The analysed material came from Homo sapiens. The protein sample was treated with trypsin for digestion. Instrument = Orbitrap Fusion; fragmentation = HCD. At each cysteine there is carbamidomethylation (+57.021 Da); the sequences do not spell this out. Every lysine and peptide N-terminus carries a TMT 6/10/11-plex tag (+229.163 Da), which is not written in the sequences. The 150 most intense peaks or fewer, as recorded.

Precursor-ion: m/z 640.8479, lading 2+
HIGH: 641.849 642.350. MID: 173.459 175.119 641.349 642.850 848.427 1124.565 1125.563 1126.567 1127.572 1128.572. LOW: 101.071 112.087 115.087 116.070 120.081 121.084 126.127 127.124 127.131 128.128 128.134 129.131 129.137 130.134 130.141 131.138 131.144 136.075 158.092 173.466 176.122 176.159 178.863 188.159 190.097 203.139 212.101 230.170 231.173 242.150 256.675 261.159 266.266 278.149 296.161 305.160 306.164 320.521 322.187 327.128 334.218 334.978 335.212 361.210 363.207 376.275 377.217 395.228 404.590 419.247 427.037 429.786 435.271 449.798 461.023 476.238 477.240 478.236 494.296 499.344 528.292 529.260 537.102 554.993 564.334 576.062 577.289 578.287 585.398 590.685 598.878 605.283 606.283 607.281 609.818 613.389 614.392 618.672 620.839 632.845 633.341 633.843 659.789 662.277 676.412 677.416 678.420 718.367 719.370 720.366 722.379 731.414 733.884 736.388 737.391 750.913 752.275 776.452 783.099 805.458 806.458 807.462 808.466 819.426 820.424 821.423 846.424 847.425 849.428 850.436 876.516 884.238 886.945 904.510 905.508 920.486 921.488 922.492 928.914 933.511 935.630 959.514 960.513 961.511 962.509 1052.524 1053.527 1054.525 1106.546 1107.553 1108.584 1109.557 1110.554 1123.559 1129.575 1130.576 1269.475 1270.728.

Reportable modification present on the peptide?
Nope.

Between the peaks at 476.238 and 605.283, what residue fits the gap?
They sit 129.045 apart, and that matches glutamate (E) (residue mass 129.043).

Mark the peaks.
175.119 is y1; 322.187 is y2; 435.271 is y3; 676.412 is y5; 805.458 is y6; 920.486 is y7; 361.210 is b1; 476.238 is b2; 605.283 is b3; 718.367 is b4; 846.424 is b5; 959.514 is b6; 158.092 is y1-NH3; 305.160 is y2-NH3; 577.289 is a3; 101.071 is Imm-Q; 112.087 is Imm-R-NH3; 120.081 is Imm-F; 230.170 is tag ion; 126.127 is reporter ion; 127.124 is reporter ion; 127.131 is reporter ion; 128.128 is reporter ion; 128.134 is reporter ion; 129.131 is reporter ion; 129.137 is reporter ion; 130.134 is reporter ion; 130.141 is reporter ion; 131.138 is reporter ion; 131.144 is reporter ion; 121.084 is Imm-F M+1; 176.122 is y1 M+1; 231.173 is tag ion M+1

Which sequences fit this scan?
{"MDELQLFR": "99%"}